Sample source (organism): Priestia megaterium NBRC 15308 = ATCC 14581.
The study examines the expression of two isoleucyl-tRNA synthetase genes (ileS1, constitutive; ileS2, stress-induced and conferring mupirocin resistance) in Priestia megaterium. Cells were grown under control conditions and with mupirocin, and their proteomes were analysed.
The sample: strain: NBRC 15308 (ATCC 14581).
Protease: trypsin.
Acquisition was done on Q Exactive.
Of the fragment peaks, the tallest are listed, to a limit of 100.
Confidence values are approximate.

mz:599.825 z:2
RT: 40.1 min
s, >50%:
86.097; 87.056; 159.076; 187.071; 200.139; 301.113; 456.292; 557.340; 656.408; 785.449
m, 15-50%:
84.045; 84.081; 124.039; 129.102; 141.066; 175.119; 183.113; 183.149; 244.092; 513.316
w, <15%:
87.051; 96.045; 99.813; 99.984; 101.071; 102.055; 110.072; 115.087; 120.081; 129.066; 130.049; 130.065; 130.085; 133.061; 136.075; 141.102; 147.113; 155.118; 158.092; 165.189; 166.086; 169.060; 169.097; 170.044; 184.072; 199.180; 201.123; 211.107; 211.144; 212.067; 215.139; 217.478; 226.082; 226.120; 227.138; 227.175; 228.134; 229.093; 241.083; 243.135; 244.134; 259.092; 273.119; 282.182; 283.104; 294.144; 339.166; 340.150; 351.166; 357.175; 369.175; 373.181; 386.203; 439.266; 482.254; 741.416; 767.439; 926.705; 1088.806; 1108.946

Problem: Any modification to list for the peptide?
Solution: No, there is none to report.

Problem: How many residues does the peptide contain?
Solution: 11 amino acid residues.

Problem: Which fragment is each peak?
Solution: y1 +R = 175.119 | y4 +PAI = 456.292 | y5 +T = 557.340 | y6 +V = 656.408 | y7 +E = 785.449 | b2 +GE = 187.071 | b3 +N = 301.113 | y1-NH3 = 158.092 | y4-NH3 = 439.266 | y7-H2O = 767.439 | b2-H2O = 169.060 | b3-H2O = 283.104 | a2 = 159.076 | a3 = 273.119 | int(PA-CO) = 141.102 | int(PA) = 169.097 | int(VT-H2O) = 183.113 | int(NI-CO) = 200.139 | int(VT) = 201.123 | int(IE-CO) = 215.139 | int(EN-H2O) = 226.082 | int(NI) = 228.134 | int(IE) = 243.135 | int(EN) = 244.092 | int(PAI) = 282.182 | int(ENI-H2O) = 339.166 | int(ENI) = 357.175 | E-H2O immonium = 84.045 | L/I immonium = 86.097 | N immonium = 87.056 | E immonium = 102.055

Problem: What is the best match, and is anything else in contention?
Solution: GENIEVTPAIR [99%]